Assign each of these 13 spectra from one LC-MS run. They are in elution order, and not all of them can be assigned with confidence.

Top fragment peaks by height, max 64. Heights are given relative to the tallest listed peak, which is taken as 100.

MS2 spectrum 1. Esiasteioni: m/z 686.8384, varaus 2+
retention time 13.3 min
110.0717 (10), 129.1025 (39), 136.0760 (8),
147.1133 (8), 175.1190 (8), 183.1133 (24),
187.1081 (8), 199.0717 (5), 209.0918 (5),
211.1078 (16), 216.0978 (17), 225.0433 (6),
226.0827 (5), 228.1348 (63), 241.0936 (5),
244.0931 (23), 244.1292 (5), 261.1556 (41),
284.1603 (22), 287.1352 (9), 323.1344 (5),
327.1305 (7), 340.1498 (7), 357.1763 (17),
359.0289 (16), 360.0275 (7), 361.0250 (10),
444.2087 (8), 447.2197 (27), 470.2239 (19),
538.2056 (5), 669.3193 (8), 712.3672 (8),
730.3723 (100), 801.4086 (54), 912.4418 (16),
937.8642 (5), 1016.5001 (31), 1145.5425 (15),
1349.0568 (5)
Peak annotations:
- 147.1133: y1
- 261.1556: y2
- 447.2197: y4
- 730.3723: y6
- 801.4086: y7
- 1016.5001: y9
- 1145.5425: y10
- 228.1348: b2
- 357.1763: b3
- 444.2087: b4
- 129.1025: y1-H2O
- 244.1292: y2-NH3
- 712.3672: y6-H2O
- 912.4418: y8-NH3
- 211.1078: b2-NH3
- 340.1498: b3-NH3
- 216.0978: int SQ
- 226.0827: int NE-H2O
- 244.0931: int NE
- 284.1603: int PK(cm)
- 287.1352: int SQA
- 470.2239: int PK(cm)AD
Matches:
1. LNESQAPK(cm)ADNK - 75%
2. other - 25%
Precursor neutral mass: 1371.662 Da

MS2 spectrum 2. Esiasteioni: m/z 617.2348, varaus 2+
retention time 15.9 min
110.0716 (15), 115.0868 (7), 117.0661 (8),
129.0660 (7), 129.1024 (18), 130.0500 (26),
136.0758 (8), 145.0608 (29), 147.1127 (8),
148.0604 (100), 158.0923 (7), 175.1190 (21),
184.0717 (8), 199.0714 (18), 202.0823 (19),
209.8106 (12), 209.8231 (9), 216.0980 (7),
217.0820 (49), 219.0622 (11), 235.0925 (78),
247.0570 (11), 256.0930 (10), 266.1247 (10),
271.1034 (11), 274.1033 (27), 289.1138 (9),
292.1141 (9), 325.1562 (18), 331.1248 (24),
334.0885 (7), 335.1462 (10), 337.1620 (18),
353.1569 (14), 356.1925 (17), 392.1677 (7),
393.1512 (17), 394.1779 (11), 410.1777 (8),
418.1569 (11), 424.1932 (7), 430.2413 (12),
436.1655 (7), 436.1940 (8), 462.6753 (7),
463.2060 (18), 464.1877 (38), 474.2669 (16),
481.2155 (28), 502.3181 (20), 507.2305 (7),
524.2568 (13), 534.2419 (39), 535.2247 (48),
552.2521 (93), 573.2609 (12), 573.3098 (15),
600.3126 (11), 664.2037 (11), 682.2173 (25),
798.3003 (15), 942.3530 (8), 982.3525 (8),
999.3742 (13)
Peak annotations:
- 148.0604: y1
- 235.0925: y2
- 292.1141: y3
- 436.1655: y5
- 682.2173: y7
- 216.0980: b2
- 353.1569: b3
- 410.1777: b4
- 481.2155: b5
- 552.2521: b6
- 325.1562: b7^2+
- 798.3003: b8
- 942.3530: b10
- 999.3742: b11
- 130.0500: y1-H2O
- 217.0820: y2-H2O
- 274.1033: y3-H2O
- 331.1248: y4-H2O
- 418.1569: y5-H2O
- 664.2037: y7-H2O
- 199.0714: b2-NH3
- 335.1462: b3-H2O
- 392.1677: b4-H2O
- 393.1512: b4-NH3
- 463.2060: b5-H2O
- 464.1877: b5-NH3
- 534.2419: b6-H2O
- 535.2247: b6-NH3
- 462.6753: b10-H2O^2+
- 982.3525: b11-NH3
- 524.2568: a6
- 117.0661: int SG-CO
- 129.0660: int GA
- 145.0608: int SG
- 184.0717: int SGG-H2O
- 202.0823: int SGG
- 219.0622: int PC(mmts)-CO
- 247.0570: int PC(mmts)
- 266.1247: int HGA
- 289.1138: int SGGS
- 334.0885: int PC(mmts)S
- 337.1620: int HGAA
- 110.0716: Imm-H
Matches:
1. QSHGAAPC(mmts)SGGSQ(deam) - 99%
Theoretical neutral mass: 1232.4550 Da; Intensity explained: 79%; Precursor neutral mass: 1232.455 Da

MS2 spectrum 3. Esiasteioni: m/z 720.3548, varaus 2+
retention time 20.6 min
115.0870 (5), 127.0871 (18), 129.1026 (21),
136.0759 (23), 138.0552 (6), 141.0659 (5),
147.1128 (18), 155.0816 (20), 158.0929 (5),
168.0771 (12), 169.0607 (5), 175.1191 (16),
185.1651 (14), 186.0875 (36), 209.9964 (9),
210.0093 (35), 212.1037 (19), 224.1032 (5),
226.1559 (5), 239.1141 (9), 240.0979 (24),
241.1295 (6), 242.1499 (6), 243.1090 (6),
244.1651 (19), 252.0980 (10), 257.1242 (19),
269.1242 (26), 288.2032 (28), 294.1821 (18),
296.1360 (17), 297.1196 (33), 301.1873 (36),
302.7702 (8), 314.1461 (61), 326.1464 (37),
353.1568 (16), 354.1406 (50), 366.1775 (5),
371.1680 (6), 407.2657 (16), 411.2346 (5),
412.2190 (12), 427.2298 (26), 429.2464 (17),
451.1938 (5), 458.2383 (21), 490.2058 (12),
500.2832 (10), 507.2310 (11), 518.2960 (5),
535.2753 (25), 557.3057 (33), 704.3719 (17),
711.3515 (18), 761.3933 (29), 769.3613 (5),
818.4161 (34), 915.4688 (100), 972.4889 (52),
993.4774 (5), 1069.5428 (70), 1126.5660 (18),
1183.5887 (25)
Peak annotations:
- 147.1128: y1
- 244.1651: y2
- 301.1873: y3
- 429.2464: y4
- 500.2832: y5
- 557.3057: y6
- 704.3719: y7
- 761.3933: y8
- 818.4161: y9
- 915.4688: y10
- 458.2383: y10^2+
- 972.4889: y11
- 1069.5428: y12
- 535.2753: y12^2+
- 1126.5660: y13
- 1183.5887: y14
- 186.0875: b2
- 257.1242: b3
- 314.1461: b4
- 371.1680: b5
- 129.1026: y1-H2O
- 226.1559: y2-H2O
- 411.2346: y4-H2O
- 412.2190: y4-NH3
- 168.0771: b2-H2O
- 169.0607: b2-NH3
- 239.1141: b3-H2O
- 240.0979: b3-NH3
- 296.1360: b4-H2O
- 297.1196: b4-NH3
- 353.1568: b5-H2O
- 354.1406: b5-NH3
- 451.1938: b6-NH3
- 507.2310: b7-H2O
- 158.0929: a2
- 711.3515: prec-H2O^2+
- 127.0871: int GP-CO
- 155.0816: int GP
- 212.1037: int GGP
- 243.1090: int GAGG
- 269.1242: int GGPG
- 366.1775: int PGPGG
Matches:
1. QGAGGPGPGGFGAQGPK - 99%
Theoretical neutral mass: 1438.6953 Da; Intensity explained: 77%; Precursor neutral mass: 1438.695 Da; Peptide ends: one end was not made by the enzyme

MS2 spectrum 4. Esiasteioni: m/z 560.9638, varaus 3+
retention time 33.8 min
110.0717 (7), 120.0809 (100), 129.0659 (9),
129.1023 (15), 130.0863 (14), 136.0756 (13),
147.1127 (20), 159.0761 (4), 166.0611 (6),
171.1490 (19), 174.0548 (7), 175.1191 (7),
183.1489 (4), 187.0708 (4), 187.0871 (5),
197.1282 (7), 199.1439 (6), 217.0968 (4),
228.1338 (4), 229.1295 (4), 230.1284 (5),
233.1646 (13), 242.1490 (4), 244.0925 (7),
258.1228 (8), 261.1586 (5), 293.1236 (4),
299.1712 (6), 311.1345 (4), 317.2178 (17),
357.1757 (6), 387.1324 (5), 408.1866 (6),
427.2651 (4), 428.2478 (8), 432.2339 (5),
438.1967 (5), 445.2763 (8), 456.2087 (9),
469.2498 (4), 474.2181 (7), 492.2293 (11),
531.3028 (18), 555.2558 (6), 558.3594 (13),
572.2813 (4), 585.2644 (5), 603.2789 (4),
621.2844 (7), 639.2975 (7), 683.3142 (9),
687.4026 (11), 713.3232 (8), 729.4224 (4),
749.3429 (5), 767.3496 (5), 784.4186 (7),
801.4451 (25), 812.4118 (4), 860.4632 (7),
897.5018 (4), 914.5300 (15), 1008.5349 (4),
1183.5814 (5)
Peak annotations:
- 147.1127: y1
- 317.2178: y3
- 445.2763: y4
- 558.3594: y5
- 687.4026: y6
- 801.4451: y7
- 914.5300: y8
- 492.2293: b4
- 639.2975: b5
- 767.3496: b6
- 129.1023: y1-H2O
- 130.0863: y1-NH3
- 427.2651: y4-H2O
- 428.2478: y4-NH3
- 784.4186: y7-NH3
- 897.5018: y8-NH3
- 474.2181: b4-H2O
- 621.2844: b5-H2O
- 749.3429: b6-H2O
- 228.1338: int LN
- 242.1490: int QL
- 244.0925: int NE
- 299.1712: int LQG
- 357.1757: int LNE
- 120.0809: Imm-F
Matches:
1. K(hex)GGSFQLNELQGLK - 85%
2. other - 15%
Theoretical neutral mass: 1679.8730 Da; Intensity explained: 56%; Precursor neutral mass: 1679.870 Da

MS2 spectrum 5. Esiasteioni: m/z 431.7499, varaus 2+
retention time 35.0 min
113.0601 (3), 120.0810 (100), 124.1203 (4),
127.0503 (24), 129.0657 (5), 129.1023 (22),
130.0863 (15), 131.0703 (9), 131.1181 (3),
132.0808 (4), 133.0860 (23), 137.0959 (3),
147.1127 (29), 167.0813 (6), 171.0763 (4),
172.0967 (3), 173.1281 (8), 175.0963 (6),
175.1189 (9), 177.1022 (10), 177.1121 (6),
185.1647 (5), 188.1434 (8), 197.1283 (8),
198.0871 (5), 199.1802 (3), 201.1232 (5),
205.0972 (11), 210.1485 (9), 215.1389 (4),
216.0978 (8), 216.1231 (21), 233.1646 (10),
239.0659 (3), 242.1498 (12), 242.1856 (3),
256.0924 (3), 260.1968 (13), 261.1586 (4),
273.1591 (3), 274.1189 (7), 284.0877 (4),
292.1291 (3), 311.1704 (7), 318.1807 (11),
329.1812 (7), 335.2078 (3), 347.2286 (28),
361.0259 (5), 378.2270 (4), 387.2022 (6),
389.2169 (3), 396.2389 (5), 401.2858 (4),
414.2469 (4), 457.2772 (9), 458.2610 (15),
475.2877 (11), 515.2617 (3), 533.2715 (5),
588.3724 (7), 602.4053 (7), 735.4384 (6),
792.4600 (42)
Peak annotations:
- 147.1127: y1
- 260.1968: y2
- 347.2286: y3
- 475.2877: y4
- 201.1232: b2
- 387.2022: b3
- 515.2617: b4
- 129.1023: y1-H2O
- 130.0863: y1-NH3
- 242.1856: y2-H2O
- 457.2772: y4-H2O
- 458.2610: y4-NH3
- 173.1281: a2
- 311.1704: int QSI-H2O
- 329.1812: int QSI
Matches:
1. LSWQSIK picked at isotope +1 - 80%
2. other - 20%
Precursor neutral mass: 861.485 Da (M+1 peak)

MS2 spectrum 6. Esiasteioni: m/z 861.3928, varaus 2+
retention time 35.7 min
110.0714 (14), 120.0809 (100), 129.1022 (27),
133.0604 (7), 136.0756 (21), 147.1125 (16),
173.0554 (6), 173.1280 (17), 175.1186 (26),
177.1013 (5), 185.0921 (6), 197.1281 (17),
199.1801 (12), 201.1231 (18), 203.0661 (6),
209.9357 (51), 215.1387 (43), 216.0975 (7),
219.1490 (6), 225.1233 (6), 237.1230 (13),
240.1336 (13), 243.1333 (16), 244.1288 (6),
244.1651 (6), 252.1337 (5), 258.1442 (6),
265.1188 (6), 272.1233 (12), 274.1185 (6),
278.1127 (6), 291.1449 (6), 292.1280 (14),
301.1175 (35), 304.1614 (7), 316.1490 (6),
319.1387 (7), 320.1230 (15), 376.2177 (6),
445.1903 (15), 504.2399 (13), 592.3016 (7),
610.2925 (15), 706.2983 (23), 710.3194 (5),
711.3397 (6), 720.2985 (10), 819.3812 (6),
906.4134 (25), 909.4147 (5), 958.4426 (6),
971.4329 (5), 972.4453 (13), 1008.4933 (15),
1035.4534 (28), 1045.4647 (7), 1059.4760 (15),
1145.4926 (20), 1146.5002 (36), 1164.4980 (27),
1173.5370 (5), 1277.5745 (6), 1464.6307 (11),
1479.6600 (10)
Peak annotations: none made
Matches: unknown
Precursor neutral mass: 1720.771 Da

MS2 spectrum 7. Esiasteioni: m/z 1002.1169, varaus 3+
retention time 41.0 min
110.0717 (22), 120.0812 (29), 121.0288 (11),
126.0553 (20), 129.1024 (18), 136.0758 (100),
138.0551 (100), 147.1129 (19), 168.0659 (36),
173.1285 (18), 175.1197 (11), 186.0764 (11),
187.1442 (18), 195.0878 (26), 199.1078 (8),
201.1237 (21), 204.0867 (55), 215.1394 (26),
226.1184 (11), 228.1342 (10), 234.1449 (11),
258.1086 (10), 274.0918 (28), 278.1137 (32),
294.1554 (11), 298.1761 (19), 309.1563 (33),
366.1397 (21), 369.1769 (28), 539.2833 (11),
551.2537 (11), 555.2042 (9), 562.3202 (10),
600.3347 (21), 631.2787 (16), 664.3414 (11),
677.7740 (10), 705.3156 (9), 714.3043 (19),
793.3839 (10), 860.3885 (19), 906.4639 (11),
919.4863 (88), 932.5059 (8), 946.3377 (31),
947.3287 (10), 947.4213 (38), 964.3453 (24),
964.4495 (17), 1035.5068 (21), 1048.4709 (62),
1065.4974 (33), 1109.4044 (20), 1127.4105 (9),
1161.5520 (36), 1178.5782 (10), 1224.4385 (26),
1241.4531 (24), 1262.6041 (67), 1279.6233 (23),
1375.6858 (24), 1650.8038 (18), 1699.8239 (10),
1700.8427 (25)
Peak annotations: none made
Matches: unidentified
Precursor neutral mass: 3003.329 Da

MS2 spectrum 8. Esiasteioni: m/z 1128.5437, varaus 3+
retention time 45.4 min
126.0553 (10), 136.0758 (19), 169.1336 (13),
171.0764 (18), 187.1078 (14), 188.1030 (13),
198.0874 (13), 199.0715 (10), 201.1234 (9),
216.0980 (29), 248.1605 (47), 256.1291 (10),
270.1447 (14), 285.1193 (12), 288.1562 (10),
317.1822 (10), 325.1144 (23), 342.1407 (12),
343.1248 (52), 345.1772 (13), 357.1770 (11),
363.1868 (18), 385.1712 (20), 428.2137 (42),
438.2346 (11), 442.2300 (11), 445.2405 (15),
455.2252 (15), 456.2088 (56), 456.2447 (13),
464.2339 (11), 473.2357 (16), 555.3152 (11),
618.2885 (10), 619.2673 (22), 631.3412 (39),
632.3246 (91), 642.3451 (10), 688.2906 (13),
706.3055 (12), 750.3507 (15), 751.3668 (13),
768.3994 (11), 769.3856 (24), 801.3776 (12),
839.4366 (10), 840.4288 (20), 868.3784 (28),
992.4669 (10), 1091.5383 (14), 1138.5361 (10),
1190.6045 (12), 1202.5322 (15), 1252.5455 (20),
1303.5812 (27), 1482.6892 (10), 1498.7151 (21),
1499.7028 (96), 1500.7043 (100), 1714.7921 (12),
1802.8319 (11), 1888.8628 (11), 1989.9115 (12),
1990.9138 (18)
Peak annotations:
- 248.1605: y2
- 363.1868: y3
- 464.2339: y4
- 632.3246: y6
- 769.3856: y7
- 840.4288: y8
- 1202.5322: y11
- 1303.5812: y12
- 1499.7028: y14
- 750.3507: y14^2+
- 1714.7921: y16
- 1888.8628: y18
- 1989.9115: y19
- 216.0980: b2
- 473.2357: b5
- 345.1772: y3-H2O
- 751.3668: y7-H2O
- 1482.6892: y14-NH3
- 198.0874: b2-H2O
- 199.0715: b2-NH3
- 285.1193: b3-H2O
- 342.1407: b4-H2O
- 343.1248: b4-NH3
- 455.2252: b5-H2O
- 456.2088: b5-NH3
- 618.2885: b6-H2O
- 619.2673: b6-NH3
- 706.3055: b7-NH3
- 992.4669: b10-H2O
- 1091.5383: b11-H2O
- 1190.6045: b12-H2O
- 188.1030: a2
- 445.2405: a5
- 187.1078: int SV
- 201.1234: int SL
- 270.1447: int PAT
- 288.1562: int SLS
- 385.1712: int PATN(deam)
- 136.0758: Imm-Y
- 1500.7043: y14 M+1
- 1990.9138: y19 M+1
Matches:
1. QSSGLYSLSSVVSVTSSSQPVTC(mmts)NVAHPATN(deam)TK - 90%
Theoretical neutral mass: 3382.6021 Da; Intensity explained: 72%; Precursor neutral mass: 3382.609 Da

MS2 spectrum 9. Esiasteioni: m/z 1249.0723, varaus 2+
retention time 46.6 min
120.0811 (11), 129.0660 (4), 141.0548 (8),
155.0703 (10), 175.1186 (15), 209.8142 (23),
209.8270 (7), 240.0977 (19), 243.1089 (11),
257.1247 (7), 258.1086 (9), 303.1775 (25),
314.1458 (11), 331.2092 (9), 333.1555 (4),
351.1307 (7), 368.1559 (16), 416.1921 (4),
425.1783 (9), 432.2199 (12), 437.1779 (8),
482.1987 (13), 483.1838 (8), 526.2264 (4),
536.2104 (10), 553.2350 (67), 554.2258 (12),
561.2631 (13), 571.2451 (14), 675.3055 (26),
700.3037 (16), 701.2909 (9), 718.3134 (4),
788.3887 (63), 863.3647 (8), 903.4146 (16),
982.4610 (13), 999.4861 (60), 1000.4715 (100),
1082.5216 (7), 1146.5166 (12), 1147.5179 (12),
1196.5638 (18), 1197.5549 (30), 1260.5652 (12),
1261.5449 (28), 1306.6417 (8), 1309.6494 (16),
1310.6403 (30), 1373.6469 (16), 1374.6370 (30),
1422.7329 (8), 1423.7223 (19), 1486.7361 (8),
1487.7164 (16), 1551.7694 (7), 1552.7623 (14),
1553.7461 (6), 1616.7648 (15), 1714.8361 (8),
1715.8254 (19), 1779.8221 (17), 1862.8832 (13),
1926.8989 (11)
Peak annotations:
- 175.1186: y1
- 303.1775: y2
- 432.2199: y3
- 561.2631: y4
- 675.3055: y5
- 788.3887: y6
- 903.4146: y7
- 1000.4715: y8
- 1147.5179: y9
- 1261.5449: y10
- 1374.6370: y11
- 1487.7164: y12
- 1616.7648: y13
- 1779.8221: y14
- 1926.8989: y15
- 258.1086: b2
- 571.2451: b5
- 718.3134: b6
- 982.4610: y8-H2O
- 1197.5549: y10-CH4SO
- 1310.6403: y11-CH4SO
- 1423.7223: y12-CH4SO
- 1552.7623: y13-CH4SO
- 1715.8254: y14-CH4SO
- 1862.8832: y15-CH4SO
- 240.0977: b2-H2O
- 368.1559: b3-H2O
- 482.1987: b4-H2O
- 483.1838: b4-NH3
- 553.2350: b5-H2O
- 554.2258: b5-NH3
- 700.3037: b6-H2O
- 701.2909: b6-NH3
- 863.3647: b7-H2O
- 243.1089: int QN
- 257.1247: int QQ
- 314.1458: int QNA
- 333.1555: int NAF
- 120.0811: Imm-F
Matches:
1. EQQNAFYEILNM(ox)PN(deam)LNEEQR - 85%
2. EQQNAFYEILN(deam)M(ox)PNLNEEQR - 10%
Theoretical neutral mass: 2496.1227 Da; Intensity explained: 73%; Precursor neutral mass: 2496.130 Da

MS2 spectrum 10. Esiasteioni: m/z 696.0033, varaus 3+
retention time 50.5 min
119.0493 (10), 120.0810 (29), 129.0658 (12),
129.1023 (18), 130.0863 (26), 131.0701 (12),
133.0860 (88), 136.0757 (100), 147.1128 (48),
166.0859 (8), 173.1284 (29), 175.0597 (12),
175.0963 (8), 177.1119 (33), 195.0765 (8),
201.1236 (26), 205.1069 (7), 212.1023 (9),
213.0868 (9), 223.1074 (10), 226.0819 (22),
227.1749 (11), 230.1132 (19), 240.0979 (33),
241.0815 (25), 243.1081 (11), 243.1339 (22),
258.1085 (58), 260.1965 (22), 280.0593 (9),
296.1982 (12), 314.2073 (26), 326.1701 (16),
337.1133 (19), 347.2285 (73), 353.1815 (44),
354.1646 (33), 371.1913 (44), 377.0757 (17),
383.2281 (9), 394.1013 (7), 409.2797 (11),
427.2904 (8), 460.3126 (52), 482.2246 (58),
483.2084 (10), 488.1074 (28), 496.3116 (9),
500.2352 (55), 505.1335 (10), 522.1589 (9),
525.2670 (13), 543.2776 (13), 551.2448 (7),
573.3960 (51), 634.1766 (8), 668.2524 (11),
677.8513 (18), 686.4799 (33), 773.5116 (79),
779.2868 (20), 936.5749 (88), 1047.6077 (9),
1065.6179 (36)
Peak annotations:
- 147.1128: y1
- 260.1965: y2
- 347.2285: y3
- 460.3126: y4
- 573.3960: y5
- 686.4799: y6
- 773.5116: y7
- 936.5749: y8
- 1065.6179: y9
- 258.1085: b2
- 371.1913: b3
- 500.2352: b4
- 779.2868: b6
- 129.1023: y1-H2O
- 130.0863: y1-NH3
- 1047.6077: y9-H2O
- 240.0979: b2-H2O
- 241.0815: b2-NH3
- 353.1815: b3-H2O
- 354.1646: b3-NH3
- 482.2246: b4-H2O
- 483.2084: b4-NH3
- 230.1132: a2
- 173.1284: int SL-CO
- 201.1236: int SL
- 227.1749: int LL
- 243.1081: int QN
- 243.1339: int EI
- 280.0593: int C(triox)Q
- 296.1982: int SLL-H2O
- 314.2073: int SLL
- 394.1013: int C(triox)QN
- 427.2904: int SLLL
- 522.1589: int C(triox)QNQ
- 136.0757: Imm-Y
Matches:
1. QEIEC(triox)QNQEYSLLLSIK - 85%
2. other - 15%
Theoretical neutral mass: 2084.9936 Da; Intensity explained: 72%; Precursor neutral mass: 2084.988 Da

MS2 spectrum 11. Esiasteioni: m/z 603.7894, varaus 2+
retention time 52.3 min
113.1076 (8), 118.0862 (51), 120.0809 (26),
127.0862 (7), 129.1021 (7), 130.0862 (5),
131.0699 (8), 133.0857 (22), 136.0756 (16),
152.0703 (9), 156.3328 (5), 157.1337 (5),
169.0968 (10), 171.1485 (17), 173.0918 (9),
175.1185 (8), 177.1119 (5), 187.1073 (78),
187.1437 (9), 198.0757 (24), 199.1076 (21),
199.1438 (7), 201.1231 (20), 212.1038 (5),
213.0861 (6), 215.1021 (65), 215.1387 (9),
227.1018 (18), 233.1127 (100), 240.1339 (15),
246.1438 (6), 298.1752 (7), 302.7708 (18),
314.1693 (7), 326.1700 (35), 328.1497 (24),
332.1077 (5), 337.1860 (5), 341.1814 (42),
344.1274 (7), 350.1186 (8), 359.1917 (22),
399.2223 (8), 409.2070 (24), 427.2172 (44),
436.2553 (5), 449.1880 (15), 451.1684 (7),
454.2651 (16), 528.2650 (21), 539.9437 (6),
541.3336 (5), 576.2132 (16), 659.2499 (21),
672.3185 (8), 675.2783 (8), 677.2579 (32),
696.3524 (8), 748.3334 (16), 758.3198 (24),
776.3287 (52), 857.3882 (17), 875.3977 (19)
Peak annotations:
- 118.0862: y1
- 233.1127: y2
- 199.1076: b2
- 328.1497: b3
- 427.2172: b4
- 528.2650: b5
- 677.2579: b6
- 776.3287: b7
- 875.3977: b8
- 215.1021: y2-H2O
- 314.1693: y3-H2O
- 409.2070: b4-H2O
- 659.2499: b6-H2O
- 758.3198: b7-H2O
- 857.3882: b8-H2O
- 399.2223: a4
- 748.3334: a7
- 171.1485: int VV-CO
- 199.1438: int VV
- 201.1231: int VT
- 227.1018: int PE
- 326.1700: int PEV
- 332.1077: int VTC(mmts)-H2O
- 350.1186: int VTC(mmts)
- 449.1880: int VTC(mmts)V
- 576.2132: int PEVTC(mmts)
- 675.2783: int PEVTC(mmts)V
Matches:
1. TPEVTC(mmts)VVVDV - 99%
Theoretical neutral mass: 1205.5672 Da; Intensity explained: 60%; Precursor neutral mass: 1205.564 Da; Peptide ends: one end was not made by the enzyme

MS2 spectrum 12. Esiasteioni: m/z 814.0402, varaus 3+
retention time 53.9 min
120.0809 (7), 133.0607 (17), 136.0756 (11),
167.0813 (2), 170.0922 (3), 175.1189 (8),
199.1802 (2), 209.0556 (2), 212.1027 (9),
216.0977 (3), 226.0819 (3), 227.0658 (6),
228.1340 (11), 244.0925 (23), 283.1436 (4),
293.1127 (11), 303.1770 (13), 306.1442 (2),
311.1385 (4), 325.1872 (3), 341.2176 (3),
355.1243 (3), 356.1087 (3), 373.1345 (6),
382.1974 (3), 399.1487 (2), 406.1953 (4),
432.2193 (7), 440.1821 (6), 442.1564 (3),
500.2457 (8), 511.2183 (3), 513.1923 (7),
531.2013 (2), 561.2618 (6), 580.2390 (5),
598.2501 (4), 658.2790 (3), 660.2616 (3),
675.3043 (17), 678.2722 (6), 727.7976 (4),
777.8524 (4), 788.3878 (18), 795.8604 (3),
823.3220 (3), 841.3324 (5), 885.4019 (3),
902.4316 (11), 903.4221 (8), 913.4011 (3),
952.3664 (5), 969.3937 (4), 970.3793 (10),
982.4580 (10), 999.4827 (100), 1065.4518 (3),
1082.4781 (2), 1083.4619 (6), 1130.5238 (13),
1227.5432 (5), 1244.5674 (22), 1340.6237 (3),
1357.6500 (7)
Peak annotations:
- 175.1189: y1
- 303.1770: y2
- 432.2193: y3
- 561.2618: y4
- 675.3043: y5
- 788.3878: y6
- 902.4316: y7
- 999.4827: y8
- 500.2457: y8^2+
- 1130.5238: y9
- 1244.5674: y10
- 1357.6500: y11
- 244.0925: b2
- 373.1345: b3
- 531.2013: b5
- 678.2722: b6
- 841.3324: b7
- 970.3793: b8
- 1083.4619: b9
- 658.2790: y5-NH3
- 885.4019: y7-NH3
- 982.4580: y8-NH3
- 1227.5432: y10-NH3
- 1340.6237: y11-NH3
- 226.0819: b2-H2O
- 227.0658: b2-NH3
- 355.1243: b3-H2O
- 356.1087: b3-NH3
- 442.1564: b4-H2O
- 513.1923: b5-H2O
- 660.2616: b6-H2O
- 823.3220: b7-H2O
- 952.3664: b8-H2O
- 1065.4518: b9-H2O
- 216.0977: a2
- 212.1027: int PN
- 228.1340: int LN
- 283.1436: int FY-CO
- 293.1127: int YE
- 306.1442: int SAF
- 311.1385: int FY
- 325.1872: int PNL
- 341.2176: int ILN
- 406.1953: int YEI
- 440.1821: int FYE
- 511.2183: int AFYE
- 120.0809: Imm-F
- 136.0756: Imm-Y
Matches:
1. DQQ(deam)SAFYEILNMPNLNEEQR - 99%
Theoretical neutral mass: 2439.1013 Da; Intensity explained: 86%; Precursor neutral mass: 2439.099 Da

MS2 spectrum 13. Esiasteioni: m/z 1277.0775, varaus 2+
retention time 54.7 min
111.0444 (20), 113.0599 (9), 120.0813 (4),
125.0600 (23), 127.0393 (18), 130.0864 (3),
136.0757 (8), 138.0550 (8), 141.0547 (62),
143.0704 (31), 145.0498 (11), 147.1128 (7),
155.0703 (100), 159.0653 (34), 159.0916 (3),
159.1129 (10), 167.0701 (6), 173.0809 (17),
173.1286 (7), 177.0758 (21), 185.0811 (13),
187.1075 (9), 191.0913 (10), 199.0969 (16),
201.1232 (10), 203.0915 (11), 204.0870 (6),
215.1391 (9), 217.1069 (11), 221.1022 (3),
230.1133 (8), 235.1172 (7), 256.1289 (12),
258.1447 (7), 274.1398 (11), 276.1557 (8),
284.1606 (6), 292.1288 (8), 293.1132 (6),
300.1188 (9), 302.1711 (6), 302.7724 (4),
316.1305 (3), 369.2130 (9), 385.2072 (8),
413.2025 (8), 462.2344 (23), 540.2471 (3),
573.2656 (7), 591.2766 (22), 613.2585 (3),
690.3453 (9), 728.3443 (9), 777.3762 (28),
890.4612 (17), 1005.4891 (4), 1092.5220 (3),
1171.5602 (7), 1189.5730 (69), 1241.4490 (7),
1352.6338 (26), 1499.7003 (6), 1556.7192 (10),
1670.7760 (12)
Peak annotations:
- 147.1128: y1
- 276.1557: y2
- 462.2344: y3
- 591.2766: y4
- 690.3453: y5
- 777.3762: y6
- 890.4612: y7
- 1005.4891: y8
- 1092.5220: y9
- 1189.5730: y10
- 1352.6338: y11
- 1499.7003: y12
- 1556.7192: y13
- 1670.7760: y14
- 187.1075: b2
- 274.1398: b3
- 130.0864: y1-NH3
- 258.1447: y2-H2O
- 573.2656: y4-H2O
- 1171.5602: y10-H2O
- 256.1289: b3-H2O
- 369.2130: b4-H2O
- 159.1129: a2
- 284.1606: int SLT-H2O
- 300.1188: int PSD
- 302.1711: int SLT
- 413.2025: int PSDI
- 120.0813: Imm-F
- 136.0757: Imm-Y
- 159.0916: Imm-W
Matches:
1. SVSLTC(mmts)MINGFYPSDISVEWEK picked at isotope +2 - 65%
2. SVSLTC(mmts)MIN(deam)GFYPSDISVEWEK picked at isotope +1 - 30%
Precursor neutral mass: 2552.140 Da (M+2 peak)

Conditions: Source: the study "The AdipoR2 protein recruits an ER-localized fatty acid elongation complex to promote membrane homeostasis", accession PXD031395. Organisms in this study: Caenorhabditis elegans and Homo sapiens. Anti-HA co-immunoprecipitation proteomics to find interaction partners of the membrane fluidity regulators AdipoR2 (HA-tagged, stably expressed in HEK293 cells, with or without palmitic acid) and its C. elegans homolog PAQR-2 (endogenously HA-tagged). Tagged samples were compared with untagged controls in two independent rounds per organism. The protease used was trypsin. The experiment used HCD for fragmentation.